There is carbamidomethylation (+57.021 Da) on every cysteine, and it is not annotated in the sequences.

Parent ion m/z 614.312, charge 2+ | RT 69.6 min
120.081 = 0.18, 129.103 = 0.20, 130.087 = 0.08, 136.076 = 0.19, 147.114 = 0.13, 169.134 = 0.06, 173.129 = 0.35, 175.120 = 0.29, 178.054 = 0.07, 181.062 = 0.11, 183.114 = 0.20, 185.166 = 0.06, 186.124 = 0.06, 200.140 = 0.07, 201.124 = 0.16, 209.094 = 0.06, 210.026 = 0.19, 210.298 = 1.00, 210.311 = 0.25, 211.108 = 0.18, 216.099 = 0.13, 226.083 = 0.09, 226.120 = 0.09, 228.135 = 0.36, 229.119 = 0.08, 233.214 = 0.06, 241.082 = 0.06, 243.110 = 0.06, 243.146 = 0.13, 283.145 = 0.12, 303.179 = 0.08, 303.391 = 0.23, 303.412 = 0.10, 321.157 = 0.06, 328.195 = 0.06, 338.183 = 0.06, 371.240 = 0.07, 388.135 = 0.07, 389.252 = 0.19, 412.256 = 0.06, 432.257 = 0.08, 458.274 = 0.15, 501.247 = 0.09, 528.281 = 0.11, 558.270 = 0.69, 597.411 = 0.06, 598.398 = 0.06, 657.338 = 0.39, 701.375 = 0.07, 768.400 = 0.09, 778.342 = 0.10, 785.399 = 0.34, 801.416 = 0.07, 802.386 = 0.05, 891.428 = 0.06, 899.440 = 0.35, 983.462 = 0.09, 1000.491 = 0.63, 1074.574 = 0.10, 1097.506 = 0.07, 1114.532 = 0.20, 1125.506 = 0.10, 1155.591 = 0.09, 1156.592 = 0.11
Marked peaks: y1 +R (175.120) | y2 +Y (338.183) | y3 +Y (501.247) | y4 +G (558.270) | y5 +V (657.338) | y6 +Q (785.399) | y7 +N (899.440) | y8 +T (1000.491) | y9 +N (1114.532) | b2 +IN (228.135) | y2-NH3 (321.157) | y8-NH3 (983.462) | y9-NH3 (1097.506) | b2-NH3 (211.108) | a2 (200.140) | imm. Y (136.076)
Assignment: INTNQVGYYR [99%]
PTMs: none
Monoisotopic mass: 1226.6044 Da
Matched intensity: 40%
Backbone bonds with an ion: 9 of 9
Neutral mass: 1226.609 Da
Order not shown by the fragments: none

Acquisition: The sample material stems from Drosophila melanogaster. Proteolytic enzyme: trypsin. The method of fragmentation was HCD.